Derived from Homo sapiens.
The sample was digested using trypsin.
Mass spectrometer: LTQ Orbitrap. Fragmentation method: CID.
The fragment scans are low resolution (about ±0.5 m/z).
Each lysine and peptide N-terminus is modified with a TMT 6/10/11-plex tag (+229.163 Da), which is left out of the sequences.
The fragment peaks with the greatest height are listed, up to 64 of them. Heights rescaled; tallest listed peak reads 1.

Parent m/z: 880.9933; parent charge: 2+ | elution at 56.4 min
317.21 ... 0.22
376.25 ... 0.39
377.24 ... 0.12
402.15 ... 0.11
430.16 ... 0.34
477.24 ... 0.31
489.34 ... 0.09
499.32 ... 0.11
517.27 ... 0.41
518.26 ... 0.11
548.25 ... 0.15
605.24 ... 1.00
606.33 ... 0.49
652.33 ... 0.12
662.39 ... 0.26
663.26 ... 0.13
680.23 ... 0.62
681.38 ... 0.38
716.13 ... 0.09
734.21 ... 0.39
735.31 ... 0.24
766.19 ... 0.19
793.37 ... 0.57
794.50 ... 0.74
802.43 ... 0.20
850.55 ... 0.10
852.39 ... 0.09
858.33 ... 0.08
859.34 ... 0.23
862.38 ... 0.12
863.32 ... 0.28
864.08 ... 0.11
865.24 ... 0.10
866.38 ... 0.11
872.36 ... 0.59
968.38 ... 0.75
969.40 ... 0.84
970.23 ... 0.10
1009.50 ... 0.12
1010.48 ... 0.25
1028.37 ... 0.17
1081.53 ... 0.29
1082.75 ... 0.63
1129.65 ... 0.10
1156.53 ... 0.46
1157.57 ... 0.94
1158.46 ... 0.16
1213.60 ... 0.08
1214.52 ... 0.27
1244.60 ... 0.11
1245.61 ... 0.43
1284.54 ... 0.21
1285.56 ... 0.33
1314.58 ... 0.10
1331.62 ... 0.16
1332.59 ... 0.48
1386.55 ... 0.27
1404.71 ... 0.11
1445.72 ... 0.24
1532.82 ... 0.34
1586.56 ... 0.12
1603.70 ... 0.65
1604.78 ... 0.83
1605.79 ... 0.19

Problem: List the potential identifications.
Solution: SLSYLSFEGATK (99%)

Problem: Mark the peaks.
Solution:
- 376.25: y1 +K
- 477.24: y2 +T
- 548.25: y3 +A
- 605.24: y4 +G
- 734.21: y5 +E
- 968.38: y7 +SF
- 1081.53: y8 +L
- 1244.60: y9 +Y
- 1331.62: y10 +S
- 317.21: b1 +S
- 430.16: b2 +L
- 517.27: b3 +S
- 680.23: b4 +Y
- 793.37: b5 +L
- 1156.53: b8 +SFE
- 1213.60: b9 +G
- 1284.54: b10 +A
- 1314.58: y10-NH3
- 499.32: b3-H2O
- 662.39: b4-H2O
- 862.38: b6-H2O
- 1009.50: b7-H2O
- 402.15: a2
- 489.34: a3
- 652.33: a4
- 852.39: a6
- 872.36: parent-H2O++
- 377.24: y1 isotope
- 518.26: b3 isotope
- 606.33: y4 isotope
- 663.26: b4-H2O isotope
- 735.31: y5 isotope

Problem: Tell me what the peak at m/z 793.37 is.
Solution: Ion: b5. m/z: 793.37. Corresponds to the first 5 residues (SLSYL), charge 1+.